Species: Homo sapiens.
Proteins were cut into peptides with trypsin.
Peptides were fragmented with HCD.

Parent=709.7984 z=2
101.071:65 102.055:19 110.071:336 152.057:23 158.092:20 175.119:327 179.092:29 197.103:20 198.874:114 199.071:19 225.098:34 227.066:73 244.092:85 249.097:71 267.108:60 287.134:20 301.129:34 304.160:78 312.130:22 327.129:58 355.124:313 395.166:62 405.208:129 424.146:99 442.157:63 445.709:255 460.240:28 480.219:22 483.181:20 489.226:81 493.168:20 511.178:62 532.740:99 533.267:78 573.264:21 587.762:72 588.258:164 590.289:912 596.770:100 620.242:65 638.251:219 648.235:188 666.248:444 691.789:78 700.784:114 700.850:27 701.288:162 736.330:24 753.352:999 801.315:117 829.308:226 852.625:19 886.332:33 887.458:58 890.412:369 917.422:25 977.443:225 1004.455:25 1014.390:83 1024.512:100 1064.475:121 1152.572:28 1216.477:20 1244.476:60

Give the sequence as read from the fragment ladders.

With m/z 709.7984 and charge 2+, the precursor has a neutral mass of 1417.582 Da.

y ladder (C-terminus first), start = water + proton (19.018):
y1 175.119: +156.101 = R
y2 304.160: +129.041 = E
y3 405.208: +101.048 = T
y4 533.267: +128.059 = Q
y5 590.289: +57.022 = G
y6 753.352: +163.063 = Y
y7 890.412: +137.060 = H
y8 977.443: +87.031 = S
y9 1064.475: +87.032 = S
Gap between the last y ion and the whole peptide (MH+): 354.11 = an open gap

The b-ion series, read from the N-terminus, with a start of 1.007 (one proton):
b ion 227.066: +226.059 = an open gap
b ion 355.124: +128.058 = Q
b ion 442.157: +87.033 = S
b ion 666.248: +224.091 = a gap that fits H + S (order open)
b ion 829.308: +163.060 = Y
b ion 886.332: +57.024 = G
b ion 1014.390: +128.058 = Q
b ion 1244.476: +230.086 = a gap that fits E + T (order open)
From the last b ion to the whole peptide (MH+, less water): 156.10 = R

Together the steps give {226.059}QSSHYGQTER, with each open stretch written as its mass.

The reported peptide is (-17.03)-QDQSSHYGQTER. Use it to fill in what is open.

226.059: (-17.03)-QD, 226.059 by calculation
Total: 1417.586 Da calculated, 1417.582 Da from the precursor.

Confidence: 99%
Explained peaks: 753.35 y6, 590.29 y5, 666.25 b6, 890.41 y7, 110.07 imm H, 175.12 y1, 355.12 b3, 445.71 y7²⁺, 829.31 b7, 977.44 y8, 638.25 a6, 648.24 b6-H2O, 588.26 y10-NH3²⁺, 701.29 precursor-NH3²⁺, 405.21 y3, 1064.48 y9, 801.32 a7, 596.77 y10²⁺, 532.74 y9²⁺, 424.15 b4-H2O, 244.09 int DQ, 1014.39 b9, 489.23 y8²⁺, 304.16 y2, 533.27 y4, 227.07 b2, 587.76 y10-H2O²⁺, 101.07 imm Q, 442.16 b4, 511.18 b5-H2O, 1244.48 b11, 327.13 a3, 225.10 int SH, 301.13 int HY, 886.33 b8, 736.33 y6-NH3, 312.13 int SSH, 480.22 y8-H2O²⁺, 573.26 y5-NH3, 287.13 y2-NH3, 158.09 y1-NH3, 197.10 int SH-CO, 199.07 a2, 102.06 imm E